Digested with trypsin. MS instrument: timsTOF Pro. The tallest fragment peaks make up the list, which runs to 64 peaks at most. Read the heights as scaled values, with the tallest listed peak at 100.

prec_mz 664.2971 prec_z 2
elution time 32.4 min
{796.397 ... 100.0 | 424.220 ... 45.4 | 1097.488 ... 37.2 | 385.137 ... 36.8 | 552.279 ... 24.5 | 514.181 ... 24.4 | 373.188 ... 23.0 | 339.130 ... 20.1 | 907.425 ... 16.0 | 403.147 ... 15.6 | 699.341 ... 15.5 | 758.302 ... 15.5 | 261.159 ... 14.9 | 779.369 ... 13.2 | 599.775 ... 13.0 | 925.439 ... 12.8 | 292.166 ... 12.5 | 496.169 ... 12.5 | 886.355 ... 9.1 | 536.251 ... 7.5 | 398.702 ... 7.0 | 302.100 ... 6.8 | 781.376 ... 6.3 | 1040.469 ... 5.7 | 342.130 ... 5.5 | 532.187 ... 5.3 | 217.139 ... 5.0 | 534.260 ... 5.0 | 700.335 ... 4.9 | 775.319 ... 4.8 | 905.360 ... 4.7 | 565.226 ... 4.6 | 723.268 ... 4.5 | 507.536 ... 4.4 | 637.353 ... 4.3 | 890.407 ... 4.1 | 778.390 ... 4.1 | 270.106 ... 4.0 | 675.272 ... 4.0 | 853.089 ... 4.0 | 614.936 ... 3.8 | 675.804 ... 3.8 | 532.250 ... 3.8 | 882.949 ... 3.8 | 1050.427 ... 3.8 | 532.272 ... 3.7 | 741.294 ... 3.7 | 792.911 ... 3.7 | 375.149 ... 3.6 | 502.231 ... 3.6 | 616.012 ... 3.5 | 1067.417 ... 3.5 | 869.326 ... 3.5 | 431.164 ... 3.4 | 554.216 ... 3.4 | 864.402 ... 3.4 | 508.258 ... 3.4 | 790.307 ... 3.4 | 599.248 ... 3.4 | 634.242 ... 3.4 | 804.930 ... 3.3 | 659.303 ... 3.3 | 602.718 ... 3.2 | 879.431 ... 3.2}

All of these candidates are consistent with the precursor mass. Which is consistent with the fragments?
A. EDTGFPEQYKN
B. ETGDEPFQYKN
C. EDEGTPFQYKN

Final answer: B, ETGDEPFQYKN. Matched b and y ions per candidate: 7 for A, 13 for B and 9 for C.

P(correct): 99%
Peaks accounted for: [(261.159, "y2"), (270.106, "b3-H2O"), (292.166, "int YK"), (302.100, "int GDE"), (342.130, "int DEP"), (373.188, "int PFQ"), (375.149, "a4"), (385.137, "b4-H2O"), (398.702, "y6^2"), (403.147, "b4"), (424.220, "y3"), (502.231, "int EPFQ"), (514.181, "b5-H2O"), (532.187, "b5"), (536.251, "int PFQY"), (552.279, "y4"), (599.775, "y10^2"), (699.341, "y5"), (758.302, "b7-H2O"), (779.369, "y6-NH3"), (796.397, "y6"), (886.355, "b8-H2O"), (907.425, "y7-H2O"), (925.439, "y7"), (1040.469, "y8"), (1067.417, "b9"), (1097.488, "y9")]